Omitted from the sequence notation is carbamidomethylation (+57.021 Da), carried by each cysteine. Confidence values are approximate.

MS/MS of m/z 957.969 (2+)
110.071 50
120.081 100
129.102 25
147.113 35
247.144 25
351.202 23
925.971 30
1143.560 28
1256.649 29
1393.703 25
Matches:
1) VFM[+15.9949]QHIDVLENSLGFK + a sodium ion in place of a proton (+21.982 Da) (site open) 40%
Observed mass: 1913.923 Da
Annotation: imm(H) 110.071, imm(F) 120.081, y1-H2O 129.102, y1 147.113, b2 247.144, y3 351.202, parent-CH4SO²⁺ 925.971, y10 1143.560, y11 1256.649, y12 1393.703

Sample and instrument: This one is from Rattus norvegicus. The sample: method: nanoLC-MS/MS, data-dependent acquisition, label-free. The peptides come from proteins digested with trypsin.